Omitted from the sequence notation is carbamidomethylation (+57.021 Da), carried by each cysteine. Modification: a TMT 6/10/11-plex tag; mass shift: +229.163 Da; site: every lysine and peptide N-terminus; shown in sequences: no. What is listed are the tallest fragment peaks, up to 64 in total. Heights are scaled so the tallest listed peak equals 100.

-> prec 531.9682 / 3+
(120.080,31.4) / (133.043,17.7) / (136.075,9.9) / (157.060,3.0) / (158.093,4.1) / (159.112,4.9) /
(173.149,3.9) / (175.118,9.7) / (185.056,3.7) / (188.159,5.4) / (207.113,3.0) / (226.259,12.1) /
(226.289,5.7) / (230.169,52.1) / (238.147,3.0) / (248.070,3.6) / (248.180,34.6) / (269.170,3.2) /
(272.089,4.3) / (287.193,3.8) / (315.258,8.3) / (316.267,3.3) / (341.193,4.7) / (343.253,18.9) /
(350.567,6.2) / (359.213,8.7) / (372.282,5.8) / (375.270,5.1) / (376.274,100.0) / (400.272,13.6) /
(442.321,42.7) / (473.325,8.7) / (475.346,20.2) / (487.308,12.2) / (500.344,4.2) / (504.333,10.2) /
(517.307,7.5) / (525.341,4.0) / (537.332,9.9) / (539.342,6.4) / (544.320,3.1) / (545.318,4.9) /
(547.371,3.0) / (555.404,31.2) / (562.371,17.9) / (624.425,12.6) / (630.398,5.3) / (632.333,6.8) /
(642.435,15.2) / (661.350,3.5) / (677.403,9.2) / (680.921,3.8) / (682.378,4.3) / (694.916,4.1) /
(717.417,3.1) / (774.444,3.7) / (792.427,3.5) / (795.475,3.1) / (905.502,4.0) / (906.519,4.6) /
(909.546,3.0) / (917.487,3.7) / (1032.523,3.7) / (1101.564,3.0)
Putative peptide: IVLSCDDSVK [very high]
Mods: only the fixed ones
Formula: C63[13C]8H122N14[15N]2O22S
Monoisotopic mass: 1592.8849 Da
Mass error: -1.4 ppm
Source protein: Protein TASOR 2 (TASOR2, Q5VWN6)
Stretches of unproven order: none
Explained peaks: 376.27 = y1 | 475.35 = y2 | 562.37 = y3 | 677.40 = y4 | 792.43 = y5 | 343.25 = b1 | 442.32 = b2 | 555.40 = b3 | 642.44 = b4 | 917.49 = b6 | 1032.52 = b7 | 624.43 = b4-H2O | 315.26 = a1 | 248.07 = internal SC | 133.04 = imm. C(cam) | 230.17 = intact tag

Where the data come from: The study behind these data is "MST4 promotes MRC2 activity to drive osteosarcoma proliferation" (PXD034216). Organism: Homo sapiens. Recorded for this sample: strain: SaOS-2; material: osteosarcoma cells; tmt mix: MST4 overexpression and empty vector control, three replicates each. The peptides result from digestion with trypsin. Note that the data were acquired on Orbitrap Fusion with HCD fragmentation.